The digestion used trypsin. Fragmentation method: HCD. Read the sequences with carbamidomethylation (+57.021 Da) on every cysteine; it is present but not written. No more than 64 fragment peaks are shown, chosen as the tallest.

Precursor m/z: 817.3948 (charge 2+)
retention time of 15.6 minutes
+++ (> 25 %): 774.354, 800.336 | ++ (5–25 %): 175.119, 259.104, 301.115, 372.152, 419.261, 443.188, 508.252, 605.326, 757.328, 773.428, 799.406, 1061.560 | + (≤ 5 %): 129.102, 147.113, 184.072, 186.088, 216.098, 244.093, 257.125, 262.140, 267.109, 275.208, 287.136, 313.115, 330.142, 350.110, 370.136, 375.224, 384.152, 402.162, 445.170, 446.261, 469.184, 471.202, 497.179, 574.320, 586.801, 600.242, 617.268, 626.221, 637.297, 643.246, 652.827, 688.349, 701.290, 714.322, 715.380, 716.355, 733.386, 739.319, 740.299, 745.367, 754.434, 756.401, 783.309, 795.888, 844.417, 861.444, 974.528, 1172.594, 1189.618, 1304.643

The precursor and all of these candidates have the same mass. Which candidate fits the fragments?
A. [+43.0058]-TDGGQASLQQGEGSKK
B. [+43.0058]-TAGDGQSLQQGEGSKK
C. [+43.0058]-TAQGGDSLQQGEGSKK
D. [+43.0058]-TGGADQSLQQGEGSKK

D: [+43.0058]-TGGADQSLQQGEGSKK. b and y ion matches: 9 for A, 12 for B, 10 for C and 16 for D.

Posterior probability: 99%
Marked peaks:
129.102: y1-H2O
147.113: y1
184.072: b2-H2O
259.104: b3
275.208: y2
330.142: b4
419.261: y4
445.170: b5
586.801: y11-NH3^2+
605.326: y6
652.827: y12^2+
688.349: y13^2+
715.380: y7-H2O
716.355: y7-NH3
733.386: y7
745.367: y15^2+
844.417: y8-NH3
861.444: y8
974.528: y9
1061.560: y10
1172.594: y11-NH3
1189.618: y11
1304.643: y12